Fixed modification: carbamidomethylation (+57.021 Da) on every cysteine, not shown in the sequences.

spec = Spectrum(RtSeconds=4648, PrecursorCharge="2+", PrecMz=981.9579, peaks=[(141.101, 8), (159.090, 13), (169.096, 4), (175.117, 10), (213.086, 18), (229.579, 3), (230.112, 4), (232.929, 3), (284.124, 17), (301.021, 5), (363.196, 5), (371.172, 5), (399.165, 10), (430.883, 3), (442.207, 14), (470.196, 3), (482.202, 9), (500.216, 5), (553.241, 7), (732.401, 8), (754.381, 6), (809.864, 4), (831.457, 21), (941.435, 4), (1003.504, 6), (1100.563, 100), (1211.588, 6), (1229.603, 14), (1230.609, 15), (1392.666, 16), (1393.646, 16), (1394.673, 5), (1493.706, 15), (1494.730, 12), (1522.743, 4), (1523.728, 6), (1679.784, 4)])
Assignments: 175.117 -> y1 +R, 363.196 -> y3 +TS, 732.401 -> y7, 831.457 -> y8 +V, 1003.504 -> y10 +GD, 1100.563 -> y11 +P, 1229.603 -> y12 +E, 1392.666 -> y13 +Y, 1493.706 -> y14 +T, 1679.784 -> y15 +W, 169.096 -> b2 +AP, 284.124 -> b3 +D, 470.196 -> b4 +W, 1211.588 -> y12-H2O, 553.241 -> b5-H2O, 141.101 -> a2, 442.207 -> a4, 213.086 -> internal PD, 399.165 -> internal PDW, 159.090 -> immonium W, 1230.609 -> y12 iso1
Proposed sequence: APDWTYEPGDVAQAVTSR
Estimated confidence: very high, 99%
Calculated monoisotopic mass: 1961.9119 Da
Bond coverage: 11 of 17
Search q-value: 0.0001
Protein: Aminotransferase (NITMOv2_4823, A0A0K2GJS5)
Residues: 143-160
Neutral mass: 1961.901 Da
Order not shown by the fragments: A1-P2, G9-D10, A12-V15, T16-S17

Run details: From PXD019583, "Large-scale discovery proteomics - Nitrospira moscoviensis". The sample was prepared from Nitrospira moscoviensis. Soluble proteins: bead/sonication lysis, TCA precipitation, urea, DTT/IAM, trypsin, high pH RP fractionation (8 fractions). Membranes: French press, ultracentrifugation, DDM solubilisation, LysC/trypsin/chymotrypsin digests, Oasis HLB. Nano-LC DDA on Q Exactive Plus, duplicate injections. Recorded for this sample: run type: fraction series; strain: M-1; genome: NZ_CP011801.1; material: cells; medium: NOB mineral salts medium with nitrite; setting: membrane bioreactor, steady state; extract: soluble protein fraction, high pH reversed-phase fractionated; fraction: high pH fraction 4. Proteins were subjected to digestion with trypsin.